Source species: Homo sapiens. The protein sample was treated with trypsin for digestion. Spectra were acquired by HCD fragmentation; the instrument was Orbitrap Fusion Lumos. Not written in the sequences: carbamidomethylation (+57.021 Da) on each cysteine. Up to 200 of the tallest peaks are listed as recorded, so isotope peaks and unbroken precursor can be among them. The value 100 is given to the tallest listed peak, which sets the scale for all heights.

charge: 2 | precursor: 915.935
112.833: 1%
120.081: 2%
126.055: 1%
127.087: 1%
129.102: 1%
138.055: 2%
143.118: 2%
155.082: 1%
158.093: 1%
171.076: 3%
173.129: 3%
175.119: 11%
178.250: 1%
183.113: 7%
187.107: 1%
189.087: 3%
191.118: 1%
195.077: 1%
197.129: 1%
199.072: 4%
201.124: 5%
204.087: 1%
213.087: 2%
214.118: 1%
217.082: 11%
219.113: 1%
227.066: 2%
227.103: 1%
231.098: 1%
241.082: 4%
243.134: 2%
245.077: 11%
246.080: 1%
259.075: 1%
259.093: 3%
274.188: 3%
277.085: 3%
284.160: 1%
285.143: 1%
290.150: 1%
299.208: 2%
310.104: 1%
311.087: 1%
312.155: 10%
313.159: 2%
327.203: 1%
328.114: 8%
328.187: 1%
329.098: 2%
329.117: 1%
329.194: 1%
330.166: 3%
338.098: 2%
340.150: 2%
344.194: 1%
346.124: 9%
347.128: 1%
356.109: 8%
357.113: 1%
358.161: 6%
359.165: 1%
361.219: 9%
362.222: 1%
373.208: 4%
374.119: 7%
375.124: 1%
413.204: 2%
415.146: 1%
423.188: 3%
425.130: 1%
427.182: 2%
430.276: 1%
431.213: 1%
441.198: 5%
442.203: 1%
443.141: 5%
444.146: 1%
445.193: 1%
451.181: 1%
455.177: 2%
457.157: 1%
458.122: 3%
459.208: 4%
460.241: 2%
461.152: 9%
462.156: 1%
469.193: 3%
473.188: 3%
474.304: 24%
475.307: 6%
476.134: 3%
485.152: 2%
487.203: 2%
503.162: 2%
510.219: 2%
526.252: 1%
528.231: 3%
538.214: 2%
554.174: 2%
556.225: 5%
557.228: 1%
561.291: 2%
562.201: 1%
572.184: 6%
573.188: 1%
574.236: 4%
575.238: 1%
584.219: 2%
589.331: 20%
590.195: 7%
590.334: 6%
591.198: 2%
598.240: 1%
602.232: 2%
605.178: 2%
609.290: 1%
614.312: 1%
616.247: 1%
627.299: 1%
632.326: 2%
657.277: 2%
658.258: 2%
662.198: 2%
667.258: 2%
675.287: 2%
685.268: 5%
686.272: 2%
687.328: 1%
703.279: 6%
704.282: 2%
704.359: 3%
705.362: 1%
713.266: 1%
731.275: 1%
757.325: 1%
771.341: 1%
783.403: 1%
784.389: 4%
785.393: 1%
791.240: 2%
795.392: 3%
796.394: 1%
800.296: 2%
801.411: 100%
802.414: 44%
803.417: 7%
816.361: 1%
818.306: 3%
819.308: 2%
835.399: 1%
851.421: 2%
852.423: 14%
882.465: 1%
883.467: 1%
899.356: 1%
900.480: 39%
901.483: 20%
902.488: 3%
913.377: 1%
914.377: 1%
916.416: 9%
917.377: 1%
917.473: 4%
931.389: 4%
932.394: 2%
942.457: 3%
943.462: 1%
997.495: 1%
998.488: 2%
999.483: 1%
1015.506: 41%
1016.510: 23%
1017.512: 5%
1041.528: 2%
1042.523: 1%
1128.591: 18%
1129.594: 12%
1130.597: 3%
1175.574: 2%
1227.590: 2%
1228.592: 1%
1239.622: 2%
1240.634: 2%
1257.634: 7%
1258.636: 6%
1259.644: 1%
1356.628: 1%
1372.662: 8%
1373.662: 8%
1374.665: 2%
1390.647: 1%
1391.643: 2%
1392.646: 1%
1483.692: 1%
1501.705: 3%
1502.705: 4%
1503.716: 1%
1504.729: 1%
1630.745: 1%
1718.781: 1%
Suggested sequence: ISEEDELDVPDDISVR
Certainty: 99%
Chemical formula: C76H123N19O33 | Intensity explained: 78% | Protein: Fibronectin type III domain-containing protein 1 (FNDC1, Q4ZHG4) | Precursor neutral mass: 1829.855 Da | Stretches of unproven order: I1-S2
Annotated peaks: y1 +R 175.119 | y2 +V 274.188 | y3 +S 361.219 | y4 +I 474.304 | y5 +D 589.331 | y6 +D 704.359 | y7 +P 801.411 | y8 +V 900.480 | y9 +D 1015.506 | y10 +L 1128.591 | y11 +E 1257.634 | y12 +D 1372.662 | y13 +E 1501.705 | y14 +E 1630.745 | b2 +IS 201.124 | b3 +E 330.166 | b4 +E 459.208 | b5 +D 574.236 | b6 +E 703.279 | b7 +L 816.361 | b8 +D 931.389 | y1-17 158.093 | y3-17 344.194 | y6-17 687.328 | y7-18 783.403 | y7-17 784.389 | y8-18 882.465 | y9-18 997.495 | y9-17 998.488 | y11-18 1239.622 | y13-18 1483.692 | b2-18 183.113 | b3-18 312.155 | b4-18 441.198 | b5-18 556.225 | b6-18 685.268 | b8-18 913.377 | a2 173.129 | a4 431.213 | a6 675.287 | int SV 187.107 | int SE-28 189.087 | int VP 197.129 | int SE-18 199.072 | int PD 213.087 | int SE 217.082 | int ED-18 227.066 | int EE-28 231.098 | int EE-18 241.082 | int EL 243.134 | int ED 245.077 | int EE 259.093 | int PDD 328.114 | int LDV 328.187 | int DEL-18 340.150 | int SEE 346.124 | int EED-18 356.109 | int DEL 358.161 | int EED 374.119 | int DVPD 427.182 | int SEED 461.152 | int DELD 473.188 | int EDEL 487.203 | int EEDE 503.162 | int PDDIS 528.231 | int PDDISV 627.299 | int ED M+1 246.080 | b3-18 M+1 313.159 | int PDD M+1 329.117 | int SEE M+1 347.128 | int EED-18 M+1 357.113 | int DEL M+1 359.165 | y3 M+1 362.222 | int EED M+1 375.124 | b4-18 M+1 442.203 | int SEED M+1 462.156 | y4 M+1 475.307 | b5-18 M+1 557.228 | b5 M+1 575.238 | y5 M+1 590.334 | b6-18 M+1 686.272 | b6 M+1 704.282 | y6 M+1 705.362 | y7-17 M+1 785.393 | y7 M+1 802.414 | y7 M+2 803.417 | y8-18 M+1 883.467 | y8 M+1 901.483 | y8 M+2 902.488 | b8-18 M+1 914.377 | b8 M+1 932.394 | y9-17 M+1 999.483 | y9 M+1 1016.510 | y9 M+2 1017.512 | y10 M+1 1129.594 | y10 M+2 1130.597 | y11-18 M+1 1240.634 | y11 M+1 1258.636 | y11 M+2 1259.644 | y12 M+1 1373.662 | y12 M+2 1374.665 | y13 M+1 1502.705 | y13 M+2 1503.716 | y13 M+3 1504.729
Apparently also in the isolation window: GVGIISEGNETVEDIAAR [z=2] - b3 214.118 | b4 327.203 | y4 430.276 | y13 1390.647